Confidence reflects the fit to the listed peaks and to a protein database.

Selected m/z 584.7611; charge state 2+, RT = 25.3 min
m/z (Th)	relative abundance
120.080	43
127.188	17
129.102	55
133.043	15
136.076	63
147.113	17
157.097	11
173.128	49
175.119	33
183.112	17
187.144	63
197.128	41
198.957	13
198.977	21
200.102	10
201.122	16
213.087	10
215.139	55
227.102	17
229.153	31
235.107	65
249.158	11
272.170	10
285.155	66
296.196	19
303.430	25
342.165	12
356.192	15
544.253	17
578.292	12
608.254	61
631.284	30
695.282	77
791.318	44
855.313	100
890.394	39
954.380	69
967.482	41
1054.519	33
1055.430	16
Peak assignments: {"y1-18": 129.102, "Imm-C(cam)": 133.043, "y1": 147.113, "a2": 187.144, "b2-18": 197.128, "b2": 215.139, "b3-18": 296.196, "y5-64": 544.253, "y5": 608.254, "y6-64": 631.284, "y6": 695.282, "y7-64": 791.318, "y7": 855.313, "y8": 954.380, "y9": 1055.430}
Sequence: LTVC(cam)SPM(ox)GC(cam)K
ID confidence: very strong
Modifications: carbamidomethylation on C4, oxidation on M7 and carbamidomethylation on C9
Intensity explained: 50%
Bond coverage: 6 of 9

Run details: Digest: trypsin. How were the ions fragmented? By HCD.